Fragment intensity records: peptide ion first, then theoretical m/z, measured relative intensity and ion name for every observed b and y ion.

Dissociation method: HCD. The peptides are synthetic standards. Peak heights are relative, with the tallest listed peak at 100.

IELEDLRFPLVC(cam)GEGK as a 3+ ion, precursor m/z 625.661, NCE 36
<pre>
147.113 -- 23 <y1>
204.134 -- 83 <y2>
243.134 -- 100 <b2>
333.177 -- 10 <y3>
390.198 -- 46 <y4>
550.229 -- 80 <y5>
581.805 -- 3 <y10 2+>
638.348 -- 92 <y11 2+>
649.297 -- 33 <y6>
695.861 -- 28 <y12 2+>
760.382 -- 31 <y13 2+>
762.381 -- 8 <y7>
816.924 -- 100 <y14 2+>
859.434 -- 33 <y8>
869.473 -- 3 <b7>
881.446 -- 50 <y15 2+>
1006.503 -- 17 <y9>
1113.594 -- 11 <b9>
1162.604 -- 3 <y10>
</pre>

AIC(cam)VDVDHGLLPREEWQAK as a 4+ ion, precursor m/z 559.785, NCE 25
<pre>
185.128 -- 8 <b2>
345.159 -- 3 <b3>
559.962 -- 3 <y14 3+>
598.304 -- 7 <y15 3+>
631.327 -- 16 <y16 3+>
663.862 -- 3 <y11 2+>
684.670 -- 100 <y17 3+>
722.365 -- 3 <y18 3+>
732.391 -- 4 <y12 2+>
789.905 -- 4 <y13 2+>
839.439 -- 1 <y14 2+>
896.952 -- 9 <y15 2+>
</pre>

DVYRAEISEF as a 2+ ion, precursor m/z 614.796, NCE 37
<pre>
166.086 -- 72 <y1>
215.103 -- 9 <b2>
295.129 -- 3 <y2>
378.166 -- 2 <b3>
534.267 -- 14 <b4>
605.304 -- 7 <b5>
734.347 -- 100 <b6>
847.431 -- 20 <b7>
851.426 -- 3 <y7>
934.463 -- 17 <b8>
1014.489 -- 12 <y8>
1063.505 -- 19 <b9>
</pre>

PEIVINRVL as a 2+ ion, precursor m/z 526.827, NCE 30
<pre>
227.103 -- 100 <b2>
340.187 -- 43 <b3>
387.271 -- 2 <y3>
411.745 -- 15 <b7 2+>
439.255 -- 14 <b4>
461.279 -- 8 <b8 2+>
501.314 -- 21 <y4>
552.339 -- 2 <b5>
614.398 -- 50 <y5>
713.467 -- 68 <y6>
826.551 -- 79 <y7>
955.594 -- 32 <y8>
</pre>

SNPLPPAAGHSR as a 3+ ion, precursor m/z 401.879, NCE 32
<pre>
175.119 -- 5 <y1>
200.109 -- 2 <y3 2+>
202.082 -- 17 <b2>
228.619 -- 1 <y4 2+>
262.151 -- 3 <y2>
264.138 -- 2 <y5 2+>
299.135 -- 3 <b3>
299.656 -- 3 <y6 2+>
348.183 -- 56 <y7 2+>
396.709 -- 100 <y8 2+>
399.210 -- 2 <y3>
456.231 -- 8 <y4>
527.268 -- 14 <y5>
598.306 -- 16 <y6>
695.358 -- 44 <y7>
792.411 -- 17 <y8>
</pre>

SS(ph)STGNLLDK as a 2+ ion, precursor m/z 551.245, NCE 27
<pre>
147.113 -- 31 <y1>
255.038 -- 19 <b2>
262.140 -- 52 <y2>
342.070 -- 6 <b3>
375.224 -- 24 <y3>
380.714 -- 4 <y7 2+>
488.308 -- 13 <y4>
602.351 -- 13 <y5>
659.372 -- 83 <y6>
760.420 -- 100 <y7>
847.452 -- 27 <y8>
</pre>

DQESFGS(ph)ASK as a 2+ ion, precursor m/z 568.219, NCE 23
<pre>
147.113 -- 7 <y1>
234.145 -- 3 <y2>
244.093 -- 100 <b2>
373.135 -- 41 <b3>
446.676 -- 2 <y8 2+>
460.167 -- 16 <b4>
472.180 -- 9 <y4>
529.202 -- 38 <y5>
607.236 -- 4 <b5>
664.257 -- 2 <b6>
676.270 -- 33 <y6>
763.302 -- 64 <y7>
892.345 -- 79 <y8>
</pre>

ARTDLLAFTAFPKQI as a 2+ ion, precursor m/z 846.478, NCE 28
<pre>
260.160 -- 17 <y2>
444.220 -- 9 <b4>
485.308 -- 70 <y4>
632.377 -- 13 <y5>
670.388 -- 4 <b6>
741.425 -- 9 <b7>
780.930 -- 52 <b14 2+>
804.461 -- 4 <y7>
888.494 -- 9 <b8>
989.541 -- 9 <b9>
1060.579 -- 26 <b10>
1207.647 -- 100 <b11>
1432.795 -- 9 <b13>
</pre>

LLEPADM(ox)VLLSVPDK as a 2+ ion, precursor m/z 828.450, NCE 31
<pre>
147.113 -- 11 <y1>
227.175 -- 53 <b2>
262.140 -- 10 <y2>
356.218 -- 8 <b3>
359.193 -- 100 <y3>
458.261 -- 10 <y4>
524.308 -- 2 <b5>
545.293 -- 20 <y5>
650.844 -- 72 <y12 2+>
658.377 -- 17 <y6>
715.366 -- 1 <y13 2+>
771.461 -- 19 <y7>
870.529 -- 8 <y8>
885.439 -- 4 <b8>
998.523 -- 2 <b9>
1017.565 -- 5 <y9>
1132.592 -- 9 <y10>
1203.629 -- 7 <y11>
1300.682 -- 31 <y12>
1429.724 -- 5 <y13>
</pre>

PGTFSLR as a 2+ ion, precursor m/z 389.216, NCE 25
<pre>
155.081 -- 19 <b2>
175.119 -- 6 <y1>
256.129 -- 8 <b3>
288.203 -- 2 <y2>
375.235 -- 10 <y3>
522.303 -- 20 <y4>
623.351 -- 35 <y5>
680.373 -- 100 <y6>
</pre>

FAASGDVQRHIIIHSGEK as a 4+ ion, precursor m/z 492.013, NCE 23
<pre>
147.113 -- 1 <y1>
219.113 -- 16 <b2>
290.150 -- 2 <b3>
472.941 -- 1 <y12 3+>
530.290 -- 5 <y14 3+>
535.262 -- 1 <b10 2+>
557.268 -- 1 <y5>
559.301 -- 19 <y15 3+>
582.980 -- 100 <y16 3+>
606.659 -- 32 <y17 3+>
606.980 -- 30 <b17 3+>
670.352 -- 2 <y6>
708.907 -- 1 <y12 2+>
783.436 -- 4 <y7>
794.931 -- 3 <y14 2+>
838.447 -- 3 <y15 2+>
</pre>

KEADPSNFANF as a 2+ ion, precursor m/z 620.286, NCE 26
<pre>
166.086 -- 48 <y1>
258.145 -- 2 <b2>
280.129 -- 53 <y2>
329.182 -- 8 <b3>
351.166 -- 8 <y3>
444.209 -- 43 <b4>
445.206 -- 30 <b8 2+>
480.725 -- 23 <b9 2+>
498.235 -- 6 <y4>
537.746 -- 22 <b10 2+>
612.278 -- 6 <y5>
628.294 -- 9 <b6>
742.337 -- 53 <b7>
796.362 -- 17 <y7>
889.405 -- 48 <b8>
911.389 -- 3 <y8>
960.442 -- 100 <b9>
1074.485 -- 49 <b10>
</pre>

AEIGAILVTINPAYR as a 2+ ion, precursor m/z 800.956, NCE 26
<pre>
175.119 -- 4 <y1>
201.087 -- 17 <b2>
314.171 -- 8 <b3>
338.182 -- 4 <y2>
371.193 -- 12 <b4>
442.230 -- 64 <b5>
506.272 -- 25 <y4>
555.314 -- 61 <b6>
580.345 -- 1 <y10 2+>
620.315 -- 42 <y5>
668.398 -- 30 <b7>
700.917 -- 4 <y13 2+>
733.399 -- 36 <y6>
767.466 -- 17 <b8>
834.447 -- 100 <y7>
868.514 -- 6 <b9>
933.515 -- 90 <y8>
1046.599 -- 96 <y9>
1159.683 -- 34 <y10>
1230.720 -- 6 <y11>
1287.742 -- 16 <y12>
1400.826 -- 2 <y13>
</pre>